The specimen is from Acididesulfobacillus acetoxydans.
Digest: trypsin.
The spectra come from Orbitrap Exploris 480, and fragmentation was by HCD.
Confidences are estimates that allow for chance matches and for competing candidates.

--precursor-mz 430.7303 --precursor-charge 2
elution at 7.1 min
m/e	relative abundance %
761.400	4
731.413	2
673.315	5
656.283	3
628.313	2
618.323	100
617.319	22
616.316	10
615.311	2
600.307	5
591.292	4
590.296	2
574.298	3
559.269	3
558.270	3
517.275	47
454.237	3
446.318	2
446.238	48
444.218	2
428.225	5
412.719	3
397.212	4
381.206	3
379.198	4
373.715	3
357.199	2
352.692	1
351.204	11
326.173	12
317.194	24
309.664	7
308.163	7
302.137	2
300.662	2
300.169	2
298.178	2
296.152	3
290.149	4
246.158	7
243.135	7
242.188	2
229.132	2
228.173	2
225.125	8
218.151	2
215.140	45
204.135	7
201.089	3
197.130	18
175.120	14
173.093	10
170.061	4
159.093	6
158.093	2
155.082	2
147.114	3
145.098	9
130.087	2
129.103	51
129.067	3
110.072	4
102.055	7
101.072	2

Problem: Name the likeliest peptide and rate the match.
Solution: ELTAEAAR [very high]

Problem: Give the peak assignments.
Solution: 175.120 is y1, 246.158 is y2, 317.194 is y3, 446.238 is y4, 517.275 is y5, 618.323 is y6, 309.664 is y6^2+, 731.413 is y7, 243.135 is b2, 158.093 is y1-17, 229.132 is y2-17, 300.169 is y3-17, 428.225 is y4-18, 600.307 is y6-18, 300.662 is y6-18^2+, 357.199 is y7-18^2+, 225.125 is b2-18, 326.173 is b3-18, 397.212 is b4-18, 102.055 is a1, 215.140 is a2, 145.098 is TA-28 internal, 155.082 is TA-18 internal, 173.093 is TA internal, 201.089 is AE internal, 302.137 is TAE internal